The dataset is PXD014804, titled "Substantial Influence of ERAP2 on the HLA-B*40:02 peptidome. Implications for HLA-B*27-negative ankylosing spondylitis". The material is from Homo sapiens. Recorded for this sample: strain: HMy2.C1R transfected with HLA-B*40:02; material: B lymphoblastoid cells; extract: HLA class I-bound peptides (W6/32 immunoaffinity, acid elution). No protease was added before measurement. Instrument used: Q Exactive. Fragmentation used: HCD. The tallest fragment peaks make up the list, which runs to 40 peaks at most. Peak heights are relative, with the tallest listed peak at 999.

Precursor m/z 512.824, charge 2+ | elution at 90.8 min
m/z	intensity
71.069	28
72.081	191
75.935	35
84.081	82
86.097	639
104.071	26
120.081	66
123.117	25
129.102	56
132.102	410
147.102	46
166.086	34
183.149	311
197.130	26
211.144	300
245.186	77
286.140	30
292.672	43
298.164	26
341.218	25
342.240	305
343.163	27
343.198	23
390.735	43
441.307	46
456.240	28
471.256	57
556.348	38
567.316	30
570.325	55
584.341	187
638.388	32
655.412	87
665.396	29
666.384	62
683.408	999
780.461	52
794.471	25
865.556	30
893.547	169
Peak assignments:
y1 132.102
y2 245.186
y3 342.240
y4 441.307
b4 471.256
b5 584.341
b5++ 292.672
b6 683.408
b7 780.461
b7++ 390.735
b8 893.547
b5-NH3 567.316
b6-H2O 665.396
b6-NH3 666.384
a5 556.348
a6 655.412
a8 865.556
internal PI-CO 183.149
internal VP 197.130
internal PI 211.144
internal NLI 341.218
internal DNL 343.163
immonium V 72.081
immonium K-NH3 84.081
immonium L/I 86.097
First choice: KDNLIVPIL
How sure: firm
PTMs: none; Chemical formula: C48H85N11O13; Share of listed intensity explained: 89%; Backbone bonds with an ion: 5 of 8; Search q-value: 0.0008; Organism: Homo sapiens; Order not fixed by the main ion series: K1-L4